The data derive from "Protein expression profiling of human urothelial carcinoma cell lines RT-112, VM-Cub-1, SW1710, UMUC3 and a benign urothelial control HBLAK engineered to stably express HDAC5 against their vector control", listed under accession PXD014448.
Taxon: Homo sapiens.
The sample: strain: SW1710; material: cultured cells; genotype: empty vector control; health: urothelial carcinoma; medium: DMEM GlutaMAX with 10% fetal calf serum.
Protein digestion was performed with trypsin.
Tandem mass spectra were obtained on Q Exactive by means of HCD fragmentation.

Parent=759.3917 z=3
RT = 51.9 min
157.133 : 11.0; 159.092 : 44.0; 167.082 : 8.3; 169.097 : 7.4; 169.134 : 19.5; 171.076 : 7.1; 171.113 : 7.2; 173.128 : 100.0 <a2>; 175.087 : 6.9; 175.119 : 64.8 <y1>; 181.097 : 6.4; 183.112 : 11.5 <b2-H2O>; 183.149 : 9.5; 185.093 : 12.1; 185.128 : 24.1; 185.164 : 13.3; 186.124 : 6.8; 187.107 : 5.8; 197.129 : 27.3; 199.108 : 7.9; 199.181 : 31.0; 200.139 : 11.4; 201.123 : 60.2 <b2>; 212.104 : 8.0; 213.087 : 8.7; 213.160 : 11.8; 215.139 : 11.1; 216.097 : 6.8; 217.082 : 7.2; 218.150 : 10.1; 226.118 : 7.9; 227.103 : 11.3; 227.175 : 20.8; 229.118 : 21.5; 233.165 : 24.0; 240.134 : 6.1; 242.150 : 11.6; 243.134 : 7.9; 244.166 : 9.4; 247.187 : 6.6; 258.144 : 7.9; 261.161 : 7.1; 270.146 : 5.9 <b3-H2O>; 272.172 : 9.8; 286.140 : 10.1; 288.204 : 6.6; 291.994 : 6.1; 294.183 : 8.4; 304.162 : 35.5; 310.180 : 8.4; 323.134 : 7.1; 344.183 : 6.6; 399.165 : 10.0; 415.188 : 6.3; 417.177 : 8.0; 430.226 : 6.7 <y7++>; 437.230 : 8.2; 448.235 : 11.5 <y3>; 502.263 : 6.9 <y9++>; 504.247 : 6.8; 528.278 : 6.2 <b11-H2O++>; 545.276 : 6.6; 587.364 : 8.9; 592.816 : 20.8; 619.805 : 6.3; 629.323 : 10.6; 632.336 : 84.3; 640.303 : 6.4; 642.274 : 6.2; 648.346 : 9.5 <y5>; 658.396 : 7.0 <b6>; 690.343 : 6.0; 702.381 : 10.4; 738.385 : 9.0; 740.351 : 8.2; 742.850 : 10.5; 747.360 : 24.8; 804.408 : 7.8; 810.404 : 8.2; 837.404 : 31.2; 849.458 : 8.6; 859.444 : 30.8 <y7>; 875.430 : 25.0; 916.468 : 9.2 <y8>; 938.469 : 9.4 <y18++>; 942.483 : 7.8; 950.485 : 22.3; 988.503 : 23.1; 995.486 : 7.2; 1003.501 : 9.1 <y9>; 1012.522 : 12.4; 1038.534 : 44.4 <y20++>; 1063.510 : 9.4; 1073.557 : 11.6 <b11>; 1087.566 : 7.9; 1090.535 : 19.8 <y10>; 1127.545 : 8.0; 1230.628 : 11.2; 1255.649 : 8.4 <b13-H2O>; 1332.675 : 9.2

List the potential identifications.
SISLTRPGSSSLSSGPNSILC(cam)R [very strong]

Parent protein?
Pleckstrin homology domain-containing family A member 2 (PLEKHA2, Q9HB19), residues 312 to 333.